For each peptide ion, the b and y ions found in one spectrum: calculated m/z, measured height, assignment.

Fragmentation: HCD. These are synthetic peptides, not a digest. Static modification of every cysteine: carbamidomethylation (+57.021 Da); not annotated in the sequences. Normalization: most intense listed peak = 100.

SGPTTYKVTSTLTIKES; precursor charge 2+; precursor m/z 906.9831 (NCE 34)
235.092	3	y2
242.114	7	b3
343.161	8	b4
363.187	100	y3
444.209	11	b5
468.245	8	b9++
476.271	13	y4
562.285	5	b11++
577.319	9	y5
607.272	12	b6
669.351	9	b13++
690.403	8	y6
735.367	12	b7
834.436	36	b8
854.462	27	b16++
863.467	5	y16++
878.483	6	y8
935.483	22	b9
979.531	11	y9
1022.515	13	b10
1078.599	10	y10
1123.563	17	b11
1206.694	10	y11
1236.647	11	b12
1337.695	16	b13
1369.757	9	y12
1450.779	12	b14

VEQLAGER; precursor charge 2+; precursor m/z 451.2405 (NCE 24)
175.119	4	y1
216.614	2	y4++
229.118	48	b2
304.162	2	y2
337.185	13	y6++
357.177	29	b3
361.183	32	y3
401.706	5	y7++
432.220	56	y4
470.261	5	b4
541.298	3	b5
545.304	50	y5
673.363	100	y6
802.405	21	y7

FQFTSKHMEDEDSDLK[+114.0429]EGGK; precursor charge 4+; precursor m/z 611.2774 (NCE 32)
147.113	22	y1
204.134	20	y2
261.156	55	y3
276.134	100	b2
316.672	13	y5++
373.214	16	y6++
390.198	75	y4
423.203	11	b3
474.243	9	y8++
499.210	6	b12+++
504.242	8	b8++
568.763	6	b9++
626.277	7	b10++
632.336	92	y5
673.969	9	y17+++
684.970	11	b16+++
690.798	9	b11++
722.992	24	y18+++
745.420	35	y6
748.312	39	b12++
849.341	74	b14++
860.447	29	y7
905.883	10	b15++
947.479	16	y8
959.926	17	y16++
1010.450	8	y17++

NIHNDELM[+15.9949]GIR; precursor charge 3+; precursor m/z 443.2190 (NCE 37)
175.119	51	y1
228.134	1	b2
246.634	1	y4++
288.203	10	y2
297.635	1	b5++
345.224	100	y3
365.193	24	b3
479.236	7	b4
492.260	45	y4
594.263	22	b5
605.344	5	y5
723.306	23	b6
836.390	2	b7

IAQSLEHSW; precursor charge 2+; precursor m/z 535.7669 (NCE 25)
185.128	63	b2
205.097	8	y1
292.129	10	y2
313.187	27	b3
336.161	3	y5++
400.219	6	b4
429.188	19	y3
433.722	2	b8++
443.706	58	y7++
479.225	14	y8++
513.303	3	b5
558.231	27	y4
642.346	2	b6
671.315	19	y5
758.347	100	y6
779.405	4	b7
866.437	6	b8
886.405	74	y7
957.442	74	y8

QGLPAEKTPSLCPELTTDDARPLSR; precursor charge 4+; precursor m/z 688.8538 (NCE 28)
175.119	7	y1
186.087	26	b2
272.156	1	y7+++
299.171	58	b3
350.217	28	y6++
407.730	8	y7++
465.244	3	y8++
472.288	5	y4
490.923	16	y13+++
544.267	5	y14+++
566.291	12	y10++
622.833	16	y11++
643.323	7	y17+++
687.355	12	y12++
690.353	71	b13++
699.426	8	y6
735.881	100	y13++
814.453	5	y7
815.896	16	y14++
818.748	24	y22+++
825.446	4	b8
872.438	7	y15++
915.954	3	y16++
964.481	34	y17++
969.977	3	b18++
1015.005	7	y18++
1122.615	3	b11

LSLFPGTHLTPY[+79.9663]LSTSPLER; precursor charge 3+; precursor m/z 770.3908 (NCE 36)
175.119	28	y1
201.123	45	b2
257.653	3	y4++
304.162	7	y2
314.207	15	b3
417.246	6	y3
427.232	1	b8++
461.276	3	b4
514.298	46	y4
601.330	33	y5
621.792	57	y10++
672.316	1	y11++
702.378	27	y6
789.410	48	y7
797.387	6	y13++
853.457	5	b8
898.437	1	b16++
902.494	29	y8
924.948	27	y16++
966.541	4	b9
998.482	7	y17++
1067.588	7	b10
1098.541	1	y19++
1145.524	12	y9
1242.577	100	y10
1343.624	53	y11
1456.708	15	y12

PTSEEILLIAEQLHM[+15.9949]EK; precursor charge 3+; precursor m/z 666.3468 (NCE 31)
147.113	30	y1
199.108	50	b2
286.140	20	b3
415.182	20	b4
423.191	40	y3
501.240	30	y8++
544.225	50	b5
557.782	20	y9++
560.250	80	y4
614.324	10	y10++
657.309	90	b6
670.866	20	y11++
673.334	40	y5
770.393	100	b7
801.392	20	y6
883.477	60	b8
899.966	30	y15++
930.435	40	y7
950.490	20	y16++
1001.472	100	y8
1114.556	50	y9
1227.640	30	y10
1340.724	10	y11

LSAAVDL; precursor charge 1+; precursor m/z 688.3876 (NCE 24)
132.102	5	y1
201.123	2	b2
247.129	5	y2
272.160	5	b3
343.198	45	b4
346.197	8	y3
417.234	8	y4
442.266	100	b5
488.271	12	y5
557.293	47	b6
575.304	4	y6

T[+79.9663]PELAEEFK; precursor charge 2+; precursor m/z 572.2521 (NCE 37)
147.113	51	y1
279.074	5	b2
294.181	88	y2
312.155	3	y5++
408.117	3	b3
423.224	40	y3
481.745	24	y8++
552.266	25	y4
623.304	88	y5
736.388	100	y6
865.430	47	y7
962.483	54	y8

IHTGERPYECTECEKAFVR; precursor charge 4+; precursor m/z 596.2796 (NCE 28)
175.119	2	y1
251.150	23	b2
310.698	1	y5++
352.198	3	b3
421.256	2	y3
455.234	4	y7++
492.293	6	y4
620.388	2	y5
650.295	1	y10++
677.640	13	y16+++
711.323	100	y17+++
737.325	2	b12++
749.430	2	y6
757.009	6	y18+++
844.874	2	y13++
881.862	1	b14++
909.461	2	y7

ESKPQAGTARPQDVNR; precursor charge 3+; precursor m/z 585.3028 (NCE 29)
175.119	1	y1
345.177	1	b3
388.230	5	y3
557.292	6	y10++
592.810	9	y11++
656.839	5	y12++
683.839	2	b13++
705.366	100	y13++
728.369	2	y6
769.413	2	y14++

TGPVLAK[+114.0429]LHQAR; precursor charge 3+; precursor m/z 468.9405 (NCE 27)
159.076	10	b2
175.119	1	y1
246.156	3	y2
256.129	3	b3
355.198	3	b4
374.215	7	y3
433.751	10	y6++
468.282	1	b5
469.270	49	y7++
511.274	15	y4
525.812	100	y8++
575.346	43	y9++
623.873	41	y10++
624.358	35	y5
652.383	16	y11++
866.495	3	y6
937.533	4	y7
1050.617	3	y8